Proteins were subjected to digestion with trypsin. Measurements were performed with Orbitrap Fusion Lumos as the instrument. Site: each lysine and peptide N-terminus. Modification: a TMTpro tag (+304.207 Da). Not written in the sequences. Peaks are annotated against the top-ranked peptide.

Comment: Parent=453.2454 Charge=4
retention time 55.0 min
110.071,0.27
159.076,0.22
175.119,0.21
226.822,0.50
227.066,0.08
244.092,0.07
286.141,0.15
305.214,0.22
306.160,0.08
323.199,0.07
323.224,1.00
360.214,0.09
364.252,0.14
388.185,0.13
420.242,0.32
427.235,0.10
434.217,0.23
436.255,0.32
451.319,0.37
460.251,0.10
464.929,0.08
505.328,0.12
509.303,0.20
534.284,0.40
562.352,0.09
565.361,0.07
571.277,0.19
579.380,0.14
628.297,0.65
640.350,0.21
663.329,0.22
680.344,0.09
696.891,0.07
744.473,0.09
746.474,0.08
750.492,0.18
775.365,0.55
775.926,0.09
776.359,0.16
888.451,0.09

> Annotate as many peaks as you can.
m/z 110.07: imm(H)
m/z 175.12: y1
m/z 286.14: y4^2
m/z 305.21: cleaved tag
m/z 306.16: y2
m/z 388.19: y6^2
m/z 434.22: y3
m/z 571.28: y4
m/z 628.30: y5
m/z 775.37: y6
m/z 888.45: y7

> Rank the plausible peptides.
TGTGTLSIFGHQMR, probability 0.99

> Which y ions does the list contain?
y1, y2, y3, y4, y5, y6 and y7.

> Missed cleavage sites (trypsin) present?
None.

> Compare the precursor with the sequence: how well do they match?
Theoretical m/z 453.2455; mass error -0.2 ppm.

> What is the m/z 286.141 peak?
m/z 286.141, ion y4^2, the last 4 residues (HQMR), charge 2+.